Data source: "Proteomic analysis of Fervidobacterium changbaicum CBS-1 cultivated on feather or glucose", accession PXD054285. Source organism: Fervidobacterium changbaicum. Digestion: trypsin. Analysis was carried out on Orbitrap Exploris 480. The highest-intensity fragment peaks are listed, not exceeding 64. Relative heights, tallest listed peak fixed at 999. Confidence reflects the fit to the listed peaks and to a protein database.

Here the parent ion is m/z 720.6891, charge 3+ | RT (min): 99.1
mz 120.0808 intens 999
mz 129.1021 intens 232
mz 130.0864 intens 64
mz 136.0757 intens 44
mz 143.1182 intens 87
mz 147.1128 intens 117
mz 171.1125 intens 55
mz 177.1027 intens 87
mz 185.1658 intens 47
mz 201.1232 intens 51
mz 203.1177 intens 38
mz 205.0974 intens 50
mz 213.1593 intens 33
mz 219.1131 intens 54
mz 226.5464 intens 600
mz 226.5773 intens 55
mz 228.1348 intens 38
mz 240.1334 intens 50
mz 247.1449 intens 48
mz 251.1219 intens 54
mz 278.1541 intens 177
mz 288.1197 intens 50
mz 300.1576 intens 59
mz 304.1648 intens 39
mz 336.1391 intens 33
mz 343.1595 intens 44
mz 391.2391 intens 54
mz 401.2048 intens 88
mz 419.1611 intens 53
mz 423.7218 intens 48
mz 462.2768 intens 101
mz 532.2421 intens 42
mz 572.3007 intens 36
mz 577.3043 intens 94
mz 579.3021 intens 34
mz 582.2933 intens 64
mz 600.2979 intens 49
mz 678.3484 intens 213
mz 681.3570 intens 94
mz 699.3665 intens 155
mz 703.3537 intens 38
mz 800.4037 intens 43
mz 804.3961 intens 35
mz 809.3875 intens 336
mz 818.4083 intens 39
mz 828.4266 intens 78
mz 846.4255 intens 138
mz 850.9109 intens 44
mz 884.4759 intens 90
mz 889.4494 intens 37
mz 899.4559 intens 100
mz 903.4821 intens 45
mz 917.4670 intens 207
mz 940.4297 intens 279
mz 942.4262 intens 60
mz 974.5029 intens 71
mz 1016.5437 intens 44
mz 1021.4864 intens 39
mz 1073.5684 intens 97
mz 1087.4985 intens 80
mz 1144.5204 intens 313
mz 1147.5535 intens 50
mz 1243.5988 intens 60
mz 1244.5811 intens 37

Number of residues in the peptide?
The peptide has 20 residues.

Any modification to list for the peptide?
No, none.

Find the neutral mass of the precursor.
A neutral mass of 2159.045 Da follows from (m/z − 1.00728) × 3.

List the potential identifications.
EKDGGIVFAVGFMMTDALMK (very strong, 99%)

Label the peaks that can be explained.
m/z 120.0808: Imm-F
m/z 129.1021: y(1)-H2O
m/z 130.0864: y(1)-NH3
m/z 143.1182: int GI-CO
m/z 147.1128: y(1)
m/z 171.1125: int GI
m/z 177.1027: int GF-CO
m/z 185.1658: int IV-CO
m/z 205.0974: int GF
m/z 213.1593: int IV
m/z 219.1131: int FA
m/z 228.1348: int GGI
m/z 240.1334: b(2)-H2O
m/z 247.1449: int VF
m/z 278.1541: y(2)
m/z 288.1197: int TDA
m/z 300.1576: int DAL
m/z 304.1648: int VGF
m/z 336.1391: int GFM
m/z 343.1595: int DGGI
m/z 391.2391: y(3)
m/z 401.2048: int TDAL
m/z 419.1611: int MTDA
m/z 423.7218: b(8)²⁺
m/z 462.2768: y(4)
m/z 572.3007: a(6)
m/z 577.3043: y(5)
m/z 582.2933: b(6)-H2O
m/z 600.2979: b(6)
m/z 678.3484: y(6)
m/z 681.3570: b(7)-H2O
m/z 699.3665: b(7)
m/z 809.3875: y(7)
m/z 828.4266: b(8)-H2O
m/z 846.4255: b(8)
m/z 899.4559: b(9)-H2O
m/z 917.4670: b(9)
m/z 940.4297: y(8)
m/z 1016.5437: b(10)
m/z 1073.5684: b(11)
m/z 1087.4985: y(9)
m/z 1144.5204: y(10)
m/z 1243.5988: y(11)